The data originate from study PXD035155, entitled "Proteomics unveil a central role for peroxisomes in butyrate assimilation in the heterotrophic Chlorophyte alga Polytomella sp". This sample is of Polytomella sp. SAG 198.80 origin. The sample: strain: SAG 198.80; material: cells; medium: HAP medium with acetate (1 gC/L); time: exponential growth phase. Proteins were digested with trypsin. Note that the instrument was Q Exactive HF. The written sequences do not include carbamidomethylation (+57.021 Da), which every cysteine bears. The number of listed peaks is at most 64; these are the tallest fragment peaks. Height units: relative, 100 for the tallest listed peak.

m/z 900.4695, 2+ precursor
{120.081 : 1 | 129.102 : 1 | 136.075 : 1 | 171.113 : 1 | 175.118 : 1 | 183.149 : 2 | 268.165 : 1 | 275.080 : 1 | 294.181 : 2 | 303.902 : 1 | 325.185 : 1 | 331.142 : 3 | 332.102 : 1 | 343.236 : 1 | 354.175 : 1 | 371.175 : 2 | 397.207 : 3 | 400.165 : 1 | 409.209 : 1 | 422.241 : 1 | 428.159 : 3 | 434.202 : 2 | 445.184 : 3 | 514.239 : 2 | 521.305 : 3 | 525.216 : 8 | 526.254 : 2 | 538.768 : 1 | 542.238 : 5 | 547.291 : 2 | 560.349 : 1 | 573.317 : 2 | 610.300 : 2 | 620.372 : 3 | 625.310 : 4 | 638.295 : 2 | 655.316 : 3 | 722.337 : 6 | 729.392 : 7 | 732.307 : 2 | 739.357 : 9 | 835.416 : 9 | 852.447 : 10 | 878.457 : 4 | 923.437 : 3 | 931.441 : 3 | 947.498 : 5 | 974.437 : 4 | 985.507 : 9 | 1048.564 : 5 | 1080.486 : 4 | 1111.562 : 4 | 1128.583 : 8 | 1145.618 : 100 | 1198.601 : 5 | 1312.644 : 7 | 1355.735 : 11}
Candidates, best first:
#1 LGCNPIPGIEEVNIFK - 99%
Elemental formula: C81H130N20O24S; Calculated monoisotopic mass: 1798.9288 Da; Share of listed intensity explained: 64%; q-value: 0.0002; From protein: Nascent polypeptide-associated complex subunit beta (PPAR00522_LOCUS12989, A0A6U0WIK2); Order not shown by the fragments: L1-G2, G8-I9, N13-I14, F15-K16
Peak annotations: {"y2": 294.18, "y4": 521.31, "y5": 620.37, "y7": 878.46, "y9": 1048.56, "y10": 1145.62, "y10^2": 573.32, "y12": 1355.74, "b2": 171.11, "b3": 331.14, "b4": 445.18, "b5": 542.24, "b6": 655.32, "y1-H2O": 129.10, "y10-NH3": 1128.58, "y15-NH3^2": 835.42, "b4-NH3": 428.16, "b5-NH3": 525.22, "b6-NH3": 638.30, "a5": 514.24, "int. IPG": 268.17, "int. CN": 275.08, "int. NPI": 325.19, "int. GCN": 332.10, "int. PGIE": 397.21, "int. NPIP": 422.24, "immonium F": 120.08}